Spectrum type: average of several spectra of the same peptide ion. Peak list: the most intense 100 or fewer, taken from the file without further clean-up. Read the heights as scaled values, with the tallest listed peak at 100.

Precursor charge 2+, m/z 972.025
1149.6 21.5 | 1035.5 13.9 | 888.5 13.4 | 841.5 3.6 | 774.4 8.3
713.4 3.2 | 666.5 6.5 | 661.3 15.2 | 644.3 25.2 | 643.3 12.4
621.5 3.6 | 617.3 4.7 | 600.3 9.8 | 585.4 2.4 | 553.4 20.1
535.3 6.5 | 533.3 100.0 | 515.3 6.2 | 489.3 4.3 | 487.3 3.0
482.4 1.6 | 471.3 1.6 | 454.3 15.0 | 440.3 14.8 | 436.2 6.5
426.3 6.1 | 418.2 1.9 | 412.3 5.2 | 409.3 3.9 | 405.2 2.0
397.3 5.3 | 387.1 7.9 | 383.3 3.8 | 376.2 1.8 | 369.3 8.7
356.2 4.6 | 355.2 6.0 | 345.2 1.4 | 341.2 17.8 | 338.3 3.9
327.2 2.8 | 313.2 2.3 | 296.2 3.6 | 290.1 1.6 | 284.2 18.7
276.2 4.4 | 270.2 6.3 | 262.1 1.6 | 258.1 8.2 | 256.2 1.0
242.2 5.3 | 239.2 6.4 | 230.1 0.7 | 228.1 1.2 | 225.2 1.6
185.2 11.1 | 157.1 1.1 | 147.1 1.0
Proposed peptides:
#1 LAVIGVLQNFNIQPC[Carbamidomethyl]EK (99%)
Molecular formula: C87H143N23O25S
Theoretical neutral mass: 1942.0346 Da
From protein: Cytochrome P450 3A18 (Cyp3a18, Q64581)
Position in protein: 454-470
Peak assignments: 533.3: y4, 644.3: y5-NH3, 1149.6: y9, 553.4: b6, 284.2: b3, 661.3: y5, 454.3: b5, 1035.5: y8, 888.5: y7, 643.3: y5-H2O, 185.2: b2, 369.3: a4, 774.4: y6, 258.1: y2-H2O, 535.3: b6-H2O, 666.5: b7, 515.3: y4-H2O, 426.3: a5, 397.3: b4, 276.2: y2, 157.1: a2, 147.1: y1, 256.2: a3

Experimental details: Sample organism: Rattus norvegicus. Fragmented by CID. Expect fragment mass errors of up to 0.5 m/z.